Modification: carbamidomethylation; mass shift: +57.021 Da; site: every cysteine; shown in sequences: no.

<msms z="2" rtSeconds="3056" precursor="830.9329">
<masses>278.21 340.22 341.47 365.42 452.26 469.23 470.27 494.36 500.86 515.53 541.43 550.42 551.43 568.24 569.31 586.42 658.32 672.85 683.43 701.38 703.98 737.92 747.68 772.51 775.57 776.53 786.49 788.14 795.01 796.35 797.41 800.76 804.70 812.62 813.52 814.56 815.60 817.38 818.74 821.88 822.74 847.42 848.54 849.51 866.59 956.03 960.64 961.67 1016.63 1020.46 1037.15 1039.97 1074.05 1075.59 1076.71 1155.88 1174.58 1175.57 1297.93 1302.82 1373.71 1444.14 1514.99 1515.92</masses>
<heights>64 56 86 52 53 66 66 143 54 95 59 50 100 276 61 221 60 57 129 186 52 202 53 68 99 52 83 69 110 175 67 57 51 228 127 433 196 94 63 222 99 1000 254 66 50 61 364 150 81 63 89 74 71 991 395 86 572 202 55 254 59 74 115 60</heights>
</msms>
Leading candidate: SVTAQVDLPQQEFAK
Reliability: almost certain, 99%
Lower-ranked matches: none
Monoisotopic mass: 1659.8468 Da
Intensity explained: 71%
Peak annotations: b4-H2O 341.47, y3 365.42, b5-H2O 469.23, y4 494.36, b6-H2O 568.24, b6 586.42, b7-H2O 683.43, b7 701.38, y13++ 737.92, a8 786.49, b8-H2O 796.35, b8 814.56, b8 13C 815.60, prec-H2O++ 821.88, y7 847.42, y7 13C 848.54, y8 960.64, y8 13C 961.67, y9 1075.59, y9 13C 1076.71, y10 1174.58, y10 13C 1175.57, y11 1302.82, y12 1373.71, b14 1514.99, b14 13C 1515.92

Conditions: Digestion protease: trypsin. The peptides were measured on LTQ Orbitrap Elite. Expect fragment mass errors of up to 0.5 m/z.